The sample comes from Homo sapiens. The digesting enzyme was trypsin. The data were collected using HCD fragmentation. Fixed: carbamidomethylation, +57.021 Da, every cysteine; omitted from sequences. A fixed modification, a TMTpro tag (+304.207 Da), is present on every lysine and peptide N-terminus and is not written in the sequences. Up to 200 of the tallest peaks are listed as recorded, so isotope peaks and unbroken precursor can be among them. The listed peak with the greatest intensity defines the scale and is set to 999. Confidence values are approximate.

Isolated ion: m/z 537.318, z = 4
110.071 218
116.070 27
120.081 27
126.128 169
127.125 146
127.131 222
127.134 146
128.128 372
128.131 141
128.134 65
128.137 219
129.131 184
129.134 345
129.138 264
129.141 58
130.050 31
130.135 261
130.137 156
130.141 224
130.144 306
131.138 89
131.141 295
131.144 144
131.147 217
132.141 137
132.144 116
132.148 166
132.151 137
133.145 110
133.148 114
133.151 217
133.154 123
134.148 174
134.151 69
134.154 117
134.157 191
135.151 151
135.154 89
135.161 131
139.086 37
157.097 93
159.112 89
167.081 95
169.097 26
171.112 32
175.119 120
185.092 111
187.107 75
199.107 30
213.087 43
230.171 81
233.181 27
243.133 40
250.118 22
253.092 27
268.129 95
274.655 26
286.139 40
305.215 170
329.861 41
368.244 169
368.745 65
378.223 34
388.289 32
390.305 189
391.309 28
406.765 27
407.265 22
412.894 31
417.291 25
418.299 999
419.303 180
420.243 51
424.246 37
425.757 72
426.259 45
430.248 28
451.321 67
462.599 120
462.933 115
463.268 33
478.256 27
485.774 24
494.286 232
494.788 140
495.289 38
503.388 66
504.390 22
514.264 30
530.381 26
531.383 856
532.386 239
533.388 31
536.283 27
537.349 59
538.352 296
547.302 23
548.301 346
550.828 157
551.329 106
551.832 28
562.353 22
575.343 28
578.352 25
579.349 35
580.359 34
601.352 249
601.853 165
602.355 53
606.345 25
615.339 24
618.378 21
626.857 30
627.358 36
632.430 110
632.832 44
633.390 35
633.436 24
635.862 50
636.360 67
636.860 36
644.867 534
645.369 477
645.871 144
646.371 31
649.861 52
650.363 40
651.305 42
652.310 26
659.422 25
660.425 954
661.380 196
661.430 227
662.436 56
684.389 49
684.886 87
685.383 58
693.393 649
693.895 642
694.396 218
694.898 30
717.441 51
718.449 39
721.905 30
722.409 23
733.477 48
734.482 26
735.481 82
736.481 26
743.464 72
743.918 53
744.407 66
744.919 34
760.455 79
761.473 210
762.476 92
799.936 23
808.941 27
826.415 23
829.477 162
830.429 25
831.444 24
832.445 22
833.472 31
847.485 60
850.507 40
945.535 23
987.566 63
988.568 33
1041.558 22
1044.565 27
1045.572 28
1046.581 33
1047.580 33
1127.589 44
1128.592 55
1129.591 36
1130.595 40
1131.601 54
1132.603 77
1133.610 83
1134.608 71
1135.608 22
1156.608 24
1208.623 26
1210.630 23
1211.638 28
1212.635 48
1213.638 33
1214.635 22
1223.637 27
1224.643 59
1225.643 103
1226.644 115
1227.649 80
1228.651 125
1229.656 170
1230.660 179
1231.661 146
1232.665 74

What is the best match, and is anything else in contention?
1) LLETPSTLHDQKR, probability 99%

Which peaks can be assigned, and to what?
175.119 (y1), 735.481 (y3), 368.244 (y3++), 850.507 (y4), 425.757 (y4++), 987.566 (y5), 494.286 (y5++), 329.861 (y5+++), 550.828 (y6++), 601.352 (y7++), 644.867 (y8++), 430.248 (y8+++), 693.393 (y9++), 462.599 (y9+++), 743.918 (y10++), 418.299 (b1), 531.383 (b2), 660.425 (b3), 761.473 (b4), 833.472 (y4-NH3), 485.774 (y5-NH3++), 635.862 (y8-H2O++), 636.360 (y8-NH3++), 684.389 (y9-H2O++), 684.886 (y9-NH3++), 743.464 (b4-H2O), 390.305 (a1), 503.388 (a2), 632.430 (a3), 733.477 (a4), 157.097 (int. PS-CO), 167.081 (int. PS-H2O), 171.112 (int. TP-CO), 185.092 (int. PS), 199.107 (int. TP), 243.133 (int. LE), 253.092 (int. HD), 268.129 (int. TPS-H2O), 286.139 (int. TPS), 536.283 (int. PSTLH), 651.305 (int. PSTLHD), 110.071 (imm(H)), 305.215 (intact tag), 126.128 (tag reporter), 127.125 (tag reporter), 127.131 (tag reporter), 127.134 (tag reporter), 128.128 (tag reporter), 128.131 (tag reporter), 128.134 (tag reporter), 128.137 (tag reporter), 129.131 (tag reporter), 129.134 (tag reporter), 129.138 (tag reporter), 129.141 (tag reporter), 130.135 (tag reporter), 130.137 (tag reporter), 130.141 (tag reporter), 130.144 (tag reporter), 131.138 (tag reporter), 131.141 (tag reporter), 131.144 (tag reporter), 131.147 (tag reporter), 132.141 (tag reporter), 132.144 (tag reporter), 132.148 (tag reporter), 132.151 (tag reporter), 133.145 (tag reporter), 133.148 (tag reporter), 133.151 (tag reporter), 133.154 (tag reporter), 134.148 (tag reporter), 134.151 (tag reporter), 134.154 (tag reporter), 134.157 (tag reporter), 135.151 (tag reporter), 135.154 (tag reporter), 135.161 (tag reporter), 368.745 (y3++ isotope), 391.309 (a1 isotope), 419.303 (b1 isotope), 426.259 (y4++ isotope), 462.933 (y9+++ isotope), 463.268 (y9+++ 2nd isotope), 494.788 (y5++ isotope), 495.289 (y5++ 2nd isotope), 504.390 (a2 isotope), 532.386 (b2 isotope), 533.388 (b2 2nd isotope), 551.329 (y6++ isotope), 551.832 (y6++ 2nd isotope), 601.853 (y7++ isotope), 602.355 (y7++ 2nd isotope), 633.436 (a3 isotope), 636.860 (y8-NH3++ isotope), 645.369 (y8++ isotope), 645.871 (y8++ 2nd isotope), 646.371 (y8++ 3rd isotope), 652.310 (int. PSTLHD isotope), 661.430 (b3 isotope), 662.436 (b3 2nd isotope), 685.383 (y9-NH3++ isotope), 693.895 (y9++ isotope), 694.396 (y9++ 2nd isotope), 694.898 (y9++ 3rd isotope), 734.482 (a4 isotope), 736.481 (y3 isotope), 762.476 (b4 isotope), 988.568 (y5 isotope)

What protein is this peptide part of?
Exocyst complex component 2 (EXOC2, Q96KP1), residues 343 to 355.

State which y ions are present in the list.
y1, y3, y4, y5, y6, y7, y8, y9 and y10.

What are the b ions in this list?
b1, b2, b3 and b4.